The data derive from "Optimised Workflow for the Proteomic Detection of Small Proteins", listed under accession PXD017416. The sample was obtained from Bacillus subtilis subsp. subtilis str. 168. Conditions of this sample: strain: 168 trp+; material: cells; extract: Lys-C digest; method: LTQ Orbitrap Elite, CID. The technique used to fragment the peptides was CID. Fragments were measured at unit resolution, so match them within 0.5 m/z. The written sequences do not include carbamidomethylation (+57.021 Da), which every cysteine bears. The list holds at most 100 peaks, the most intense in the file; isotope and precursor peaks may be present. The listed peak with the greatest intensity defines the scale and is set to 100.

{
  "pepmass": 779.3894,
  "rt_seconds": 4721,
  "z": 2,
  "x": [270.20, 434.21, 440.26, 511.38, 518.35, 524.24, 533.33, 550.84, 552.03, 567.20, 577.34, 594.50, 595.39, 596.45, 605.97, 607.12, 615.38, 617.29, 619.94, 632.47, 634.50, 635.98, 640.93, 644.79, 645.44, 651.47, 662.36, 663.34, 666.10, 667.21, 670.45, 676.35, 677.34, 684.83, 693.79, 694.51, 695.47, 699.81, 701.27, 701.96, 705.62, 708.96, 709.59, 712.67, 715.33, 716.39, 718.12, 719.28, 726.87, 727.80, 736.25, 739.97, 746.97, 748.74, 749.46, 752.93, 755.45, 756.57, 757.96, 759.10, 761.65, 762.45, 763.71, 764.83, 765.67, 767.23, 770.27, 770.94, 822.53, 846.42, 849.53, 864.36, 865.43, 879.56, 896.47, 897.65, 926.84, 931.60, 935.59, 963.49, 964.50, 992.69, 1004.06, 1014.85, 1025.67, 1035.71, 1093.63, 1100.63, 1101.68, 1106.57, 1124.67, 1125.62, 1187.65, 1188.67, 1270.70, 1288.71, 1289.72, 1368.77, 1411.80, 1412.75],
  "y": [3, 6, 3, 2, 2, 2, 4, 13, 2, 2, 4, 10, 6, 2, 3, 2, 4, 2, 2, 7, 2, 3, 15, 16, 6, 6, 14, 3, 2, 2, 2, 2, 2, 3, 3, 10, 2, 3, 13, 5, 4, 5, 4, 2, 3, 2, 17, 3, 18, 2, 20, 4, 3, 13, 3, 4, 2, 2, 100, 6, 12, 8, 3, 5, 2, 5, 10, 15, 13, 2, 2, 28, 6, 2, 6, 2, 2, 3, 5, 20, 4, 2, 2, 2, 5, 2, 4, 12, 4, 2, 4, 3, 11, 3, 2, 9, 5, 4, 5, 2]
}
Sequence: [Carbamyl]-LITSHVSDEVSAEK
Conf.: 85%
Formula: C65H108N18O26
Explained intensity: 39%
Bond coverage: 10 of 13
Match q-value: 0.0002
Protein match: Farnesyl diphosphate synthase (ispA, P54383)
Order not fixed by the main ion series: S7-D8, S11-E13
Peak annotations:
270.20  b2+
434.21  y4+
440.26  b4-H2O+
533.33  y5+
550.84  y10++
577.34  b5-H2O+
594.50  y11++
595.39  b5+
596.45  b5+ isotope
644.79  y12++
662.36  y6+
663.34  y6+ isotope
676.35  b6-H2O+
694.51  b6+
695.47  b6+ isotope
701.27  y13++
770.27  precursor-H2O++
846.42  y8-H2O+
864.36  y8+
865.43  y8+ isotope
896.47  b8+
897.65  b8+ isotope
963.49  y9+
964.50  y9+ isotope
1025.67  b9+
1100.63  y10+
1101.68  y10+ isotope
1106.57  b10-H2O+
1124.67  b10+
1125.62  b10+ isotope
1187.65  y11+
1188.67  y11+ isotope
1288.71  y12+
1289.72  y12+ isotope
1411.80  b13+
1412.75  b13+ isotope